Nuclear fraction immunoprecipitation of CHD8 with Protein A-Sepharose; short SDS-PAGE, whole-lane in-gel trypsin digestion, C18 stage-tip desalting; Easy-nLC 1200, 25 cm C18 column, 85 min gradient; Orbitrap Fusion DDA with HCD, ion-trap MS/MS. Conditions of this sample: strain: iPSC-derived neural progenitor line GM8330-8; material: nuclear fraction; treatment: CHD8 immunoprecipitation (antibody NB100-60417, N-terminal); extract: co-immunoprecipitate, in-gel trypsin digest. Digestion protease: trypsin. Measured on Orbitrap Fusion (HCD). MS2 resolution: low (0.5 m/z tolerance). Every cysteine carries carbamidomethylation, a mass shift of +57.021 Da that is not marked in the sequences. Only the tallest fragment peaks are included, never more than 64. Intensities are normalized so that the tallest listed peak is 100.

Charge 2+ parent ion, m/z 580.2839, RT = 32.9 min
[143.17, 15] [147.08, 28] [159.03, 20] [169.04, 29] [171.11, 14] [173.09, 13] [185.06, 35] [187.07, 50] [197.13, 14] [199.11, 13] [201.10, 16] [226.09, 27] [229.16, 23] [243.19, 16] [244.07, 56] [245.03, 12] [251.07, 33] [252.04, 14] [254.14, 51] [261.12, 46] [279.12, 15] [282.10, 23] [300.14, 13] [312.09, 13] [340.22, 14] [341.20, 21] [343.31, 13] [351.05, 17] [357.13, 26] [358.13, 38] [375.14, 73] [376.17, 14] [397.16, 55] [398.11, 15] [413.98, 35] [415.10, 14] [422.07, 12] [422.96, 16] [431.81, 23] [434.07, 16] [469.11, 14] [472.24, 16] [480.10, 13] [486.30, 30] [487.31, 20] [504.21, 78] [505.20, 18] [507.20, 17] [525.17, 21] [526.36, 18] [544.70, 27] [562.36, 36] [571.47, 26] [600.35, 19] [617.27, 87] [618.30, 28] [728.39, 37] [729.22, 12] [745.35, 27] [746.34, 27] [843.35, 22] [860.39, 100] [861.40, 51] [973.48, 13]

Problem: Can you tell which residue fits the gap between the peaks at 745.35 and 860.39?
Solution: The residue mass of aspartate (D) is 115.03, which matches the gap of 115.04.

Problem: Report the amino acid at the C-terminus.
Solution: Residue: lysine (K).

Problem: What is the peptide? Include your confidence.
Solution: EGIDQLENNK
Assignment confidence: confident

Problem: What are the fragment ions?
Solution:
  860.39 y7
  617.27 y5
  504.21 y4
  375.14 y3
  397.16 b4-H2O
  861.40 y7 isotope
  187.07 b2
  261.12 y2
  358.13 y3-NH3
  169.04 b2-H2O
  147.08 y1
  618.30 y5 isotope
  745.35 y6
  571.47 parent-H2O++
  357.13 y3-H2O
  282.10 b3-H2O
  843.35 y7-NH3
  525.17 b5-H2O
  159.03 a2
  505.20 y4 isotope
  243.19 y2-H2O
  398.11 b4-H2O isotope
  376.17 y3 isotope
  300.14 b3
  973.48 y8

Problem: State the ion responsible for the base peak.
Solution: m/z 860.39 corresponds to y7, i.e. the last 7 residues (DQLENNK), charge 1+.

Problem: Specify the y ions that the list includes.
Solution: y1, y2, y3, y4, y5, y6, y7 and y8.

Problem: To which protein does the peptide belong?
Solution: FH1/FH2 domain-containing protein 3 (FHOD3, Q2V2M9), residues 1072 to 1081.

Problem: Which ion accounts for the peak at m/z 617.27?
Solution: The ion observed at m/z 617.27 is y5. It represents the last 5 residues (LENNK), charge 1+.